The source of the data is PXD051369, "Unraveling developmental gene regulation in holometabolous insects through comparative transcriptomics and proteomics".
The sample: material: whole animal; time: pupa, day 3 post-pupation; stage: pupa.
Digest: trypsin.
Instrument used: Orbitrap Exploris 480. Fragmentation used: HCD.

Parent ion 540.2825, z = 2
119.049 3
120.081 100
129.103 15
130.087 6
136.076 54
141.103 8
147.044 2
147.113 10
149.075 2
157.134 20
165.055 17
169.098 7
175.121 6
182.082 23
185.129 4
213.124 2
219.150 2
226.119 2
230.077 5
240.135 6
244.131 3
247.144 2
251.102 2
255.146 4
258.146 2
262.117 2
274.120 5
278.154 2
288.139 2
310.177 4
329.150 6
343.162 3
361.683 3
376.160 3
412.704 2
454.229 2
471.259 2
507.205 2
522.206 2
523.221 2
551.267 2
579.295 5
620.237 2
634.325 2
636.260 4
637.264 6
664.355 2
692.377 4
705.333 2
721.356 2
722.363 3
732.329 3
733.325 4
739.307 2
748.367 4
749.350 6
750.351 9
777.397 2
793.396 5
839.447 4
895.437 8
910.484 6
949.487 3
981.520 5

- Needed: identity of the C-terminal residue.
  The residue is lysine (K).

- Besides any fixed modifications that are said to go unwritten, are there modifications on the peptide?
  No, none to report.

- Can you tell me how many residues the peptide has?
  9 amino acid residues.

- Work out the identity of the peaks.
  y1 +K	147.11
y5	634.33
y6 +N	748.37
y7 +F	895.44
b2 +AI	185.13
y1-H2O	129.10
y1-NH3	130.09
y2-H2O	258.15
a2	157.13
FNN internal	376.16
FNNM internal	507.21
imm F	120.08

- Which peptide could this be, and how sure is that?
  AIFNNMIEK (98%)

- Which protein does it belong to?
  Alpha-mannosidase (A0A8R1WHJ5), residues 200 to 208.

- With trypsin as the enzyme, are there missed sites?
  No missed sites.